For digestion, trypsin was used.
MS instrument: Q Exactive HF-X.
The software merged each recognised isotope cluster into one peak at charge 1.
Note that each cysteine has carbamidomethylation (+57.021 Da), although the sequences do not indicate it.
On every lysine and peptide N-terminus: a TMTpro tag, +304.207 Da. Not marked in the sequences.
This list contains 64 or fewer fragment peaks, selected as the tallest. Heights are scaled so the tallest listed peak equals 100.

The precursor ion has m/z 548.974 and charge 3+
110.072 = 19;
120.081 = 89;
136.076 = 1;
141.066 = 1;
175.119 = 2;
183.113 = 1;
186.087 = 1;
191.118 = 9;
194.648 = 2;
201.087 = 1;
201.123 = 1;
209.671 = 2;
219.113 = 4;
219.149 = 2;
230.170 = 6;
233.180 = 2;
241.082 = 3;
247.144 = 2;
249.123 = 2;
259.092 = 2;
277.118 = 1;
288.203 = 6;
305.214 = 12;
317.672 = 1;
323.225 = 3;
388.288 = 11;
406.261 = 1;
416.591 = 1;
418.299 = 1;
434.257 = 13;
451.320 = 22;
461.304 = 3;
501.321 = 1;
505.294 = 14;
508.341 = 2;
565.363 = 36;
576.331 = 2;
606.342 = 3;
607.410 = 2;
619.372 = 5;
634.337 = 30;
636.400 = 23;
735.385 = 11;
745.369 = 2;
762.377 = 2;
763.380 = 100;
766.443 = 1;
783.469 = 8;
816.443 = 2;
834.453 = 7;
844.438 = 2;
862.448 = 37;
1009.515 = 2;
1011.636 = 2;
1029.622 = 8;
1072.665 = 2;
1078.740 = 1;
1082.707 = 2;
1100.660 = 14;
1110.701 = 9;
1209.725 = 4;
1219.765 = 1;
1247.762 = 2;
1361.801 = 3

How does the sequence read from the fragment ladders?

The 3+ precursor ion, m/z 548.974, has neutral mass 1643.900 Da.

y ladder, read from the C-terminal end, beginning with water plus a proton (19.018):
y1 451.320: +432.302 = K(+304.21)
y2 565.363: +114.043 = N
y3 636.400: +71.037 = A
y4 783.469: +147.069 = F
The last y ion falls 861.44 short of MH+, which corresponds to unidentified residues

Reading from the N-terminal end, the b series starts at a proton (1.007):
b1 434.257: +433.250 = E with the terminal +304.21
b2 505.294: +71.037 = A
b3 634.337: +129.043 = E
b4 763.380: +129.043 = E
b5 862.448: +99.068 = V
b6 1009.515: +147.067 = F
Remaining mass between the last b ion and MH+ - H2O: 617.38 = unidentified residues

The match is EAEEVFANK (calculated mass 1643.902 Da).

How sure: 0.99
Identified fragments: immonium F (120.081), internal AN (186.087), internal FA-CO (191.118), internal AE (201.087), internal FA (219.113), internal VF-CO (219.149), internal EE-H2O (241.082), internal VF (247.144), internal EE (259.092), cleaved tag (305.214), a1 (406.261), b1 (434.257), y1 (451.320), b2 (505.294), y2 (565.363), y3-NH3 (619.372), b3 (634.337), y3 (636.400), a4 (735.385), b4-H2O (745.369), b4 (763.380), y4-NH3 (766.443), y4 (783.469), a5 (834.453), b5-H2O (844.438), b5 (862.448), b6 (1009.515)